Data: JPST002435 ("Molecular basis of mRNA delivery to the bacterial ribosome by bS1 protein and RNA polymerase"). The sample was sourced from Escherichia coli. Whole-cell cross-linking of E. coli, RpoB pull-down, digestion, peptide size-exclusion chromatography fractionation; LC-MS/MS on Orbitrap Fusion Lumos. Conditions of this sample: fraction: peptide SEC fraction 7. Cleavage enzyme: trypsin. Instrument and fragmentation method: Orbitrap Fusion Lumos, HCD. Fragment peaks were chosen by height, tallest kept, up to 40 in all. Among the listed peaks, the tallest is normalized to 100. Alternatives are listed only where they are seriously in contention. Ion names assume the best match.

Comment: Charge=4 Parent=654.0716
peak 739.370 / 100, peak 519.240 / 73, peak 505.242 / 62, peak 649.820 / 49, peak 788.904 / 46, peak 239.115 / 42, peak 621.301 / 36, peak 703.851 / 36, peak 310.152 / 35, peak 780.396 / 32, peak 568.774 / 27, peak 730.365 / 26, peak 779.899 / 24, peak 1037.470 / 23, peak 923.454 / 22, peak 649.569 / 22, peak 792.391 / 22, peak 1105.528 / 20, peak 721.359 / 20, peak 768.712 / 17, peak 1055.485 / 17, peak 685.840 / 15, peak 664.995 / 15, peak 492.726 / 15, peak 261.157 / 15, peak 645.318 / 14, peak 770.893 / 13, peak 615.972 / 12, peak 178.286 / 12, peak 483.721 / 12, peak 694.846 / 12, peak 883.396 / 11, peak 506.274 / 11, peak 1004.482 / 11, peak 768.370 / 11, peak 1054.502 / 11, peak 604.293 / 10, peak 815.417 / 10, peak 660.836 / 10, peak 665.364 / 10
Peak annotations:
| m/z | ion |
|---|---|
| 261.157 | y2 +NK |
| 665.364 | y6 |
| 780.396 | y7 +D |
| 1004.482 | y9 +SH |
| 1105.528 | y10 +T |
| 703.851 | y13++ +STI |
| 739.370 | y14++ +A |
| 788.904 | y15++ +V |
| 923.454 | y18++ +DT(-h2o)A |
| 615.972 | y18+++ |
| 664.995 | y19+++ +F |
| 1054.502 | y20++ +D |
| 768.712 | y22+++ +PV |
| 792.391 | y23+++ +A |
| 239.115 | b2 +TH |
| 310.152 | b3 +A |
| 506.274 | b5 +PV |
| 621.301 | b6 +D |
| 768.370 | b7 +F |
| 883.396 | b8 +D |
| 483.721 | b9++ +T(-h2o) |
| 1037.470 | b10 +A |
| 519.240 | b10++ |
| 568.774 | b11++ +V |
| 604.293 | b12++ +A |
| 694.846 | y13-H2O++ |
| 730.365 | y14-H2O++ |
| 779.899 | y15-H2O++ |
| 815.417 | y16-H2O++ |
| 649.569 | p-H2O++++ |
| 649.820 | p-NH3++++ |
Sequence: THAPVDFDT(-h2o)AVASTITSHDAGYINK (0.50) or THAPVDFDTAVAS(-h2o)TITSHDAGYINK (0.05) or THAPVDFDTAVAST(-h2o)ITSHDAGYINK (0.05)